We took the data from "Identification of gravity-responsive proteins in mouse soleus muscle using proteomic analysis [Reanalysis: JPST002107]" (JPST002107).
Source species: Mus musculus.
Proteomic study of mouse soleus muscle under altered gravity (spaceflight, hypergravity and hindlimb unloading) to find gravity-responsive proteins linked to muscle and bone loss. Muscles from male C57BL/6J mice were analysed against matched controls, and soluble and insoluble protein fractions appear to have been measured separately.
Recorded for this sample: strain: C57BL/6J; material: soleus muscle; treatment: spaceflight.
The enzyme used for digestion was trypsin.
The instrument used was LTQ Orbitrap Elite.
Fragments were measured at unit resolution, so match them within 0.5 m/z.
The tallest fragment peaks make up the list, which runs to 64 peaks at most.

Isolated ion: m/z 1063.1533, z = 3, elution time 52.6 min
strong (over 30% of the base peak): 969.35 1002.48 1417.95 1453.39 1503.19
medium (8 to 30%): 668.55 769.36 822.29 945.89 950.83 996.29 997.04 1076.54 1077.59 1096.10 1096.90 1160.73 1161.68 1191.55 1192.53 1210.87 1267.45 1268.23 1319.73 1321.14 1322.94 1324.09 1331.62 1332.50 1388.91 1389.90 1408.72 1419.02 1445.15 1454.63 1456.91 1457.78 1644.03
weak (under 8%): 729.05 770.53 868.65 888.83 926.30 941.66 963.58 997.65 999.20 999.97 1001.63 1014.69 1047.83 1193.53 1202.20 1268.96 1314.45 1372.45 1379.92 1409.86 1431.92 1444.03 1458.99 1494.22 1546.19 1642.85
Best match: AIVAGDQNVEYKGTVWHKDC(cam)FTC(cam)SNC(cam)K
Posterior probability: 99%
Lower-ranked matches: none close
Mods: carbamidomethylation on C20, carbamidomethylation on C23 and carbamidomethylation on C26 | Monoisotopic mass: 3186.4321 Da | Backbone bonds with an ion: 12 of 26 | Organism: Mus musculus | Residues whose order the peaks leave open: A1-G5, D6-Q7, N8-V9, G13-V15, C20-F21, T22-K27
Assigned peaks: 729.05 [y11++], 769.36 [y6], 770.53 [y6 M+1], 868.65 [b9], 941.66 [y15-H2O++], 950.83 [y15++], 997.65 [b10], 999.20 [b18++], 1047.83 [b19-H2O++], 1076.54 [y8], 1077.59 [y8 M+1], 1096.10 [y17++], 1160.73 [b11], 1191.55 [y9], 1192.53 [y9 M+1], 1267.45 [y20++], 1319.73 [y10], 1379.92 [y22-H2O++], 1388.91 [y22++], 1642.85 [y12]